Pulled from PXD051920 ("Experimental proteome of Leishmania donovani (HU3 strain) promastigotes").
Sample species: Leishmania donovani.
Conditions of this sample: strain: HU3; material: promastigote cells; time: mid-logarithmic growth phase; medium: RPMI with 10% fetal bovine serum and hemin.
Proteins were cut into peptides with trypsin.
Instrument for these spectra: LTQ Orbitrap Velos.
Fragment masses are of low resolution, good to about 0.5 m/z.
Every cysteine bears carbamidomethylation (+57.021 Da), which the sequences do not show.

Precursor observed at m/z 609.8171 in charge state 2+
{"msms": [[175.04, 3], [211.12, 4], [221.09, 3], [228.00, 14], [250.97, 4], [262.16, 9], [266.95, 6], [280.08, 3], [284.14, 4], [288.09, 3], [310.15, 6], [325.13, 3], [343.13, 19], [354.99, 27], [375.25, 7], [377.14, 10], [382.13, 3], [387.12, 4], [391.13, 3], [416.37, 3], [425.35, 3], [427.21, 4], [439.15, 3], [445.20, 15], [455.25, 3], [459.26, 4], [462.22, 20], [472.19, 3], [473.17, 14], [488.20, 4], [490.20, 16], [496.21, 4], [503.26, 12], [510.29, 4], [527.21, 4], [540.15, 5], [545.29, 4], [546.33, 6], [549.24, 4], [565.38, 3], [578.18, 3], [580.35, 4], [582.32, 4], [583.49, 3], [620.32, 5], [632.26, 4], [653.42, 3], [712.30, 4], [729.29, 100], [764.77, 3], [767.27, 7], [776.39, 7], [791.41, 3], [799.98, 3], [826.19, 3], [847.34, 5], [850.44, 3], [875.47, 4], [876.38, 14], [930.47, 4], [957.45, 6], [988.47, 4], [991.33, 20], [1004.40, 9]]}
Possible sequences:
1. LNDFPEQLSR (very strong, 99%)
PTMs: none
Formula: C53H83N15O18
Monoisotopic mass: 1217.6041 Da
Residues the ladder does not order: L1-N2
Explained peaks:
y(1)	175.04
b(2)-NH3	211.12
b(2)	228.00
y(2)	262.16
b(3)-H2O	325.13
b(3)	343.13
y(3)	375.25
a(4)	462.22
b(4)-H2O	472.19
b(4)-NH3	473.17
b(4)	490.20
y(8)++	496.21
y(4)	503.26
y(5)	632.26
y(6)-NH3	712.30
y(6)	729.29
y(7)	876.38
b(8)	957.45
y(8)	991.33